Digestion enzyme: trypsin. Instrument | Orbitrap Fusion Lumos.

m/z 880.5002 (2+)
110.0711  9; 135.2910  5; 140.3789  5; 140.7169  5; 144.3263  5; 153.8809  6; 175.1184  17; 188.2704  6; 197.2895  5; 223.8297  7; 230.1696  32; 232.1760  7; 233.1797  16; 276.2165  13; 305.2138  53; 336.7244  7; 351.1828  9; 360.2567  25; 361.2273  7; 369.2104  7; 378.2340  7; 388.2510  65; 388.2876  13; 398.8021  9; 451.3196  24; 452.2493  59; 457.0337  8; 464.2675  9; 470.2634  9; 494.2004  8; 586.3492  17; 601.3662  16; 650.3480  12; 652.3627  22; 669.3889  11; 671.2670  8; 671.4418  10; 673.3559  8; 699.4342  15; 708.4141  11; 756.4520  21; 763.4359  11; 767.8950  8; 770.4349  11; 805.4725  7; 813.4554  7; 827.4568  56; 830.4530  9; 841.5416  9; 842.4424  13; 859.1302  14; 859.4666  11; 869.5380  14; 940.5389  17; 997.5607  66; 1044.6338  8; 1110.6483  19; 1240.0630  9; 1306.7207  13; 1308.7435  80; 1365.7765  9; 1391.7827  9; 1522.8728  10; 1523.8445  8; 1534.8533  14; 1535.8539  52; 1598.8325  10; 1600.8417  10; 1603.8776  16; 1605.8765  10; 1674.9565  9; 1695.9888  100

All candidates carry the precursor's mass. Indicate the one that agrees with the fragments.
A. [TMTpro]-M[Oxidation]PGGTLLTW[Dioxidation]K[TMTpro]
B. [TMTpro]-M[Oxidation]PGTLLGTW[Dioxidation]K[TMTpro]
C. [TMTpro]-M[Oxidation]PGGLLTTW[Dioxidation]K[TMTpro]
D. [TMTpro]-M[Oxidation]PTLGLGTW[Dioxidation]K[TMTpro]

D
b and y ions matched in the spectrum: 5 for A, 7 for B, 5 for C and 11 for D.

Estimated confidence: 90%
Fragment assignments:
ion	m/z
y1	451.32
y2	669.39
y3	770.43
y4	827.46
y5	940.54
y6	997.56
y7	1110.65
y9	1308.74
b1	452.25
b3	650.35
b4	763.44
y2-NH3	652.36
b3-CH4SO	586.35
b4-CH4SO	699.43
b5-CH4SO	756.45
b6-CH4SO	869.54
int(PTLG)	369.21
intact tag	305.21